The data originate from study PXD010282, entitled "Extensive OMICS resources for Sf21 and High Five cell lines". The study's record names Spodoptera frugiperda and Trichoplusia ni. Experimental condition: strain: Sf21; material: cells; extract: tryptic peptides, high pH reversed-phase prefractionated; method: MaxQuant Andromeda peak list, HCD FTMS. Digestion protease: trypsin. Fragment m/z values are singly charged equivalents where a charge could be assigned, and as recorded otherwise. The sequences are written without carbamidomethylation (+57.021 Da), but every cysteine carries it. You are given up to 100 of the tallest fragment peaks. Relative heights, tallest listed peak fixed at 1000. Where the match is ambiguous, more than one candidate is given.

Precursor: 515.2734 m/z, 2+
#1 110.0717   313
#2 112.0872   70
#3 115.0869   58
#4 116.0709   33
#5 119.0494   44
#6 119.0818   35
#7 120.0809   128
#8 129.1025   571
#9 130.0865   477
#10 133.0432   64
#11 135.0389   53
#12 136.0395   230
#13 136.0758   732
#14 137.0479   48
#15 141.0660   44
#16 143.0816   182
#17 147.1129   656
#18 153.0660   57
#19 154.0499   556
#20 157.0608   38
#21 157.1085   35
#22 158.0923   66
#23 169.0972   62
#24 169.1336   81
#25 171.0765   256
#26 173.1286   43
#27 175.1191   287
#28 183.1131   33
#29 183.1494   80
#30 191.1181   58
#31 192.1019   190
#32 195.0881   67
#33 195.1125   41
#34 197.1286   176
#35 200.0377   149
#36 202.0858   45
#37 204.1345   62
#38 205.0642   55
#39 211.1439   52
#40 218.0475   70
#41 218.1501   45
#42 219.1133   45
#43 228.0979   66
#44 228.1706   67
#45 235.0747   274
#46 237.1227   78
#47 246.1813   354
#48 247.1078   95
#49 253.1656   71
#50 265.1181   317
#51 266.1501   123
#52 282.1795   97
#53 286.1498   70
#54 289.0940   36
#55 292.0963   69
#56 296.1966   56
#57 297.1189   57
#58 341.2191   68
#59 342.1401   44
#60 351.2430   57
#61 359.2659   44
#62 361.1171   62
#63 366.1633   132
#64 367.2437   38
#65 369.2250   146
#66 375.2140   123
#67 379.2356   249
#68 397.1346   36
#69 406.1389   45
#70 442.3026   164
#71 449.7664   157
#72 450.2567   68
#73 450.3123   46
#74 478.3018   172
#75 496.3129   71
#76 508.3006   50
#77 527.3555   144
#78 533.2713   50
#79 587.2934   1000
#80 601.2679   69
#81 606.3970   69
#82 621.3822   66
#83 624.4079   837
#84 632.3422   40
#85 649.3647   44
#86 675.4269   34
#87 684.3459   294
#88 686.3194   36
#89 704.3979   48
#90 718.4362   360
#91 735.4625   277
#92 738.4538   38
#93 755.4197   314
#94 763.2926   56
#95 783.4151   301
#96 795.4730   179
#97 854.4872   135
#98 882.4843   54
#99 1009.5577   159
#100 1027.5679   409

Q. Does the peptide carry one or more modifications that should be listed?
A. Yes, specifically oxidation on M2.

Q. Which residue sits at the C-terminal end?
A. K (lysine).

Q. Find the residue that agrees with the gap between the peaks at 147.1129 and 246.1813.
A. Gap of 99.0684 observed, consistent with residue mass 99.0684 for valine (V).

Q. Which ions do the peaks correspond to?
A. 147.1129 y1; 246.1813 y2; 359.2659 y3; 527.3555 y5; 624.4079 y6; 738.4538 y7; 795.4730 y8; 235.0747 b2; 292.0963 b3; 406.1389 b4; 129.1025 y1-H2O; 130.0865 y1-NH3; 228.1706 y2-H2O; 171.0765 b2-CH4SO; 228.0979 b3-CH4SO; 342.1401 b4-CH4SO; 266.1501 internal-PPA; 282.1795 internal-PAL; 379.2356 internal-PPAL; 478.3018 internal-PPALV

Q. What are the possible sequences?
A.
1. SM(ox)GNPPALVK, 99%

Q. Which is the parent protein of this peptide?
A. Dynein heavy chain, cytoplasmic (LOC118274050, A0A9R0EEP0, Spodoptera frugiperda), residues 3318 to 3327 (shared; other genes: 2).